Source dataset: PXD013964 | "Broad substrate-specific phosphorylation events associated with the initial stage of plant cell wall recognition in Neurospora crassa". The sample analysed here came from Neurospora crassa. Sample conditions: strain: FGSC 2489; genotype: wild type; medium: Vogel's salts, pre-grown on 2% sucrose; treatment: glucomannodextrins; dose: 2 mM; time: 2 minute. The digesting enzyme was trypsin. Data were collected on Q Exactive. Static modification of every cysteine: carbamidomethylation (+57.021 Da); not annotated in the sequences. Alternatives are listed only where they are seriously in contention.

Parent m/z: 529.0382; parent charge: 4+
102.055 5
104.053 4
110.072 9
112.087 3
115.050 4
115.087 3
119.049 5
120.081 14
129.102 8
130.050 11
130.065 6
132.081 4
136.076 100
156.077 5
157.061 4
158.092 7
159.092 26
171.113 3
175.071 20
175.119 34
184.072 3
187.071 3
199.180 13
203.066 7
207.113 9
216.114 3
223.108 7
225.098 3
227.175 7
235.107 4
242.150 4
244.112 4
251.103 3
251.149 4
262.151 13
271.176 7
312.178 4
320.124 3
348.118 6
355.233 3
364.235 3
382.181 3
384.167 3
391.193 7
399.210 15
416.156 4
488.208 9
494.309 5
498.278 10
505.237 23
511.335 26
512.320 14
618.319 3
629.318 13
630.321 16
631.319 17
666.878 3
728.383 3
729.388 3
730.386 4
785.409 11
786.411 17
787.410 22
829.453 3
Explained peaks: Imm-E at 102.06; Imm-H at 110.07; Imm-R-NH3 at 112.09; Imm-Y at 136.08; y1-NH3 at 158.09; y1 at 175.12; a2 at 199.18; b2 at 227.18; y2 at 262.15; int ILH at 364.24; y3 at 391.19; y4-NH3 at 488.21; y4 at 505.24; y5 at 618.32; b11^2 at 666.88
Assignment: IILHLKEEQLDYLNESR - fairly high
PTMs: none
Mass error: +1.0 ppm
Matched intensity: 39%
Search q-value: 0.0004
Protein: Heat shock protein 80 (hsp80, Q1K7L5)
Residues: 174-190
Precursor neutral mass: 2112.124 Da